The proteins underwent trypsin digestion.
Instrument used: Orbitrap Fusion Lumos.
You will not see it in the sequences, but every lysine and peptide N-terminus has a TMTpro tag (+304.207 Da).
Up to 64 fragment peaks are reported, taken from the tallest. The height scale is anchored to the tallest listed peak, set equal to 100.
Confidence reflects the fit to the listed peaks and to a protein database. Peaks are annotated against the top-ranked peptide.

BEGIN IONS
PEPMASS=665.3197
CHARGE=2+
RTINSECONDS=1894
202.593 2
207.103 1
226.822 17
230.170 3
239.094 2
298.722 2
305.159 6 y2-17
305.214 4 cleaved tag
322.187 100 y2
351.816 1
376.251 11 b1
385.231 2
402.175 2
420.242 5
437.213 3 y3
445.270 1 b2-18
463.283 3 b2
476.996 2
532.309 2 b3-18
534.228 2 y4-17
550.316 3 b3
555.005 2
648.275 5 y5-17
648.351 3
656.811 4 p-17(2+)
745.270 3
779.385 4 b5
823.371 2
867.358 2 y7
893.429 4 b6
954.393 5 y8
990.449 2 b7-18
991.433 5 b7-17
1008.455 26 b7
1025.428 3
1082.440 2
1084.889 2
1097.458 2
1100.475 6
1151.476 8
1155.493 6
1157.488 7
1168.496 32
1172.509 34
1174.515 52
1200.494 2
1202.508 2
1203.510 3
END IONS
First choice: ASSDNNDFR
Confidence: 99%
Runners-up: none
Molecular formula: C48[13C]7H85N15[15N]2O21
Monoisotopic mass: 1328.6281 Da
Precursor error: -2.5 ppm
Cleavages seen: 6 of 8
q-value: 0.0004